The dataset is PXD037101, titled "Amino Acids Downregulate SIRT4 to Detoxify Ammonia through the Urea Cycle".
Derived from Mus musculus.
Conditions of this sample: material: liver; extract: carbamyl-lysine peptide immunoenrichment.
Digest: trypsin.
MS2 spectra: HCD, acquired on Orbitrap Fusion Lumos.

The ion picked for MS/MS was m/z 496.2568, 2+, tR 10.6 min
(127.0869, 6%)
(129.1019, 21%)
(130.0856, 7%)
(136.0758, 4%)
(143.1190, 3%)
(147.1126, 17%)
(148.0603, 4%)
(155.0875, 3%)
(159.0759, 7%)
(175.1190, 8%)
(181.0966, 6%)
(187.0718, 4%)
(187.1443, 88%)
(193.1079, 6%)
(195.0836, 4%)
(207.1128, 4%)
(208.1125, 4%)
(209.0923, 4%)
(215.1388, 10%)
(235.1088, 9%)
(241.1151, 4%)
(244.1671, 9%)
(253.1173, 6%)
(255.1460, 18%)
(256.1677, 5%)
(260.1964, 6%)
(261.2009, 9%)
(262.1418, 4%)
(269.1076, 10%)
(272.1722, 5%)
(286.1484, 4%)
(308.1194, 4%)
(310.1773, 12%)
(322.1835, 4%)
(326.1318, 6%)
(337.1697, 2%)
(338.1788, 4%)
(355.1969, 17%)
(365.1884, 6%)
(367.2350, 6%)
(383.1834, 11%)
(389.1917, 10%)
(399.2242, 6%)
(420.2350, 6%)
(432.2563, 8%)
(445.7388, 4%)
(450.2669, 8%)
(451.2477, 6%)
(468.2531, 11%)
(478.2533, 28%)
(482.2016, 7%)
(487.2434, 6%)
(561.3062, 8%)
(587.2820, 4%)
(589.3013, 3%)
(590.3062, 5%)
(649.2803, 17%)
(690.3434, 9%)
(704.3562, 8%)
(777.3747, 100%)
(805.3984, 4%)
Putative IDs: {"TISEEERK": "50%", "TLSEEERK": "50%"}
Measured neutral mass: 990.499 Da
Peak labels under the best match:
  147.1126 y1
  432.2563 y3
  561.3062 y4
  690.3434 y5
  777.3747 y6
  389.1917 y6(2+)
  445.7388 y7(2+)
  215.1388 b2
  129.1019 y1-18
  130.0856 y1-17
  187.1443 a2
  487.2434 precursor-18(2+)